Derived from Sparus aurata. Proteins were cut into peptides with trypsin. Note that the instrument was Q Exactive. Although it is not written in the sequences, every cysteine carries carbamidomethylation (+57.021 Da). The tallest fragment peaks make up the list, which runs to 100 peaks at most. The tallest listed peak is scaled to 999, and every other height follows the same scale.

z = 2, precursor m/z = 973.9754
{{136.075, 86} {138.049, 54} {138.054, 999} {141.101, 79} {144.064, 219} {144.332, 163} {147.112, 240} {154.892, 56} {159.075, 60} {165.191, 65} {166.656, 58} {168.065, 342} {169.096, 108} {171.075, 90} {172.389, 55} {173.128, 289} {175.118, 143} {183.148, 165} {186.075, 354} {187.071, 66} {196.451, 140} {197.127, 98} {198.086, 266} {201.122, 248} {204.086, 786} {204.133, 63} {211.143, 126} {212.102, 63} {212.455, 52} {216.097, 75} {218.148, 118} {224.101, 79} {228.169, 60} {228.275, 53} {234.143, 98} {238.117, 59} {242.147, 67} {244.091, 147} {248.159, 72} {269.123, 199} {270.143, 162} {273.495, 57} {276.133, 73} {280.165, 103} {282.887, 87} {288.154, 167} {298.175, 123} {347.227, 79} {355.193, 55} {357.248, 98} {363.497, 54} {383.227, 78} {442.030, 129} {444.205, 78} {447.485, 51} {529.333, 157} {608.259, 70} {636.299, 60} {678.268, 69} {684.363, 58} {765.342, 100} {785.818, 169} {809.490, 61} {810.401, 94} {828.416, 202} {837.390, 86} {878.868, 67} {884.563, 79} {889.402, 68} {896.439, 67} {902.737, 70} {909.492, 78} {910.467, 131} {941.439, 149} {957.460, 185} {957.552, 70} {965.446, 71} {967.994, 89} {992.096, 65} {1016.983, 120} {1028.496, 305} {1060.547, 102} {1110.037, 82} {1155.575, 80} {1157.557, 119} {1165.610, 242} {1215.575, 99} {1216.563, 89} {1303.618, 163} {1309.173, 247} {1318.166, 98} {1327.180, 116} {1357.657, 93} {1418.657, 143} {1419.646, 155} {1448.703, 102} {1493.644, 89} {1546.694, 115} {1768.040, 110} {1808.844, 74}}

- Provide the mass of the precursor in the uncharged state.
  1945.936 Da, which is the difference m/z − 1.00728 multiplied by 2.

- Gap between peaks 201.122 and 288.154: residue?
  Observed difference: 87.032. Matching residue: serine (S). Residue mass: 87.032.

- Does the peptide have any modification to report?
  The answer is no.

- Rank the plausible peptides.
  TVSLQDFQAEGSAEHLSK
Certainty: very high

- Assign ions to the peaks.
  147.112 → y1
234.143 → y2
347.227 → y3
684.363 → y6
828.416 → y8
957.460 → y9
1028.496 → y10
1303.618 → y12
1418.657 → y13
1546.694 → y14
201.122 → b2
288.154 → b3
810.401 → y8-H2O
765.342 → y14-NH3++
270.143 → b3-H2O
383.227 → b4-H2O
173.128 → a2
198.086 → internal GSA-H2O
216.097 → internal GSA
444.205 → internal SLQD